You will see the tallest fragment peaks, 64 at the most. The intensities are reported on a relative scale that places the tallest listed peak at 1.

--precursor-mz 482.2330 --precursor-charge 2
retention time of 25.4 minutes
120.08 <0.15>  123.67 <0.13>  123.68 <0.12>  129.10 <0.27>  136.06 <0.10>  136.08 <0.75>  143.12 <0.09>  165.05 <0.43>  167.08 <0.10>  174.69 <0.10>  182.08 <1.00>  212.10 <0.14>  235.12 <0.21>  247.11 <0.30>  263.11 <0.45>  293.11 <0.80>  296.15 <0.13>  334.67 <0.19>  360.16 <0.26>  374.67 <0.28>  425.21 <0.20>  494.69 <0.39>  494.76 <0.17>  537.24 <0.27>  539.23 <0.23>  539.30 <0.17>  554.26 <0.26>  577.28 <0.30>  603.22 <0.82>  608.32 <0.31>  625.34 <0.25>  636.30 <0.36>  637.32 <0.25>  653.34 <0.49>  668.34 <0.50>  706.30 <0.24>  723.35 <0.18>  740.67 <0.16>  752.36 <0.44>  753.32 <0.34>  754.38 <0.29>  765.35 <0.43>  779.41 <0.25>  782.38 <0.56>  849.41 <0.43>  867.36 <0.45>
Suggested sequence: NPDRAVEY 99%
PTMs: none | Molecular formula: C41H62N12O15 | Error: +5.9 ppm | Explained intensity: 47% | Bonds covered: 5 of 7 | Neutral mass: 962.451 Da | Residues whose order the peaks leave open: D3-A5
Identified fragments: {"imm Y": 136.08, "y1": 182.08, "b2": 212.10, "y2-H2O": 293.11, "y7²⁺": 425.21, "b5-NH3": 537.24, "b5": 554.26, "a6": 625.34, "b6-NH3": 636.30, "b6": 653.34, "internal PDRAVE": 668.34, "y6": 752.36, "b7-NH3": 765.35, "b7": 782.38, "y7": 849.41}

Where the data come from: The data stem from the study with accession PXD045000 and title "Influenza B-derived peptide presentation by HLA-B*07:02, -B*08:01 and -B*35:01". Biological source: Homo sapiens. Conditions of this sample: strain: C1R.B*35:01; material: B-lymphoblastoid cells; genotype: transfected with HLA-B*35:01; treatment: uninfected; extract: HLA class I peptides immunopurified with W6/32 antibody; fraction: pool 7. Digestion protocol: none (no protease). Data were collected on Q Exactive.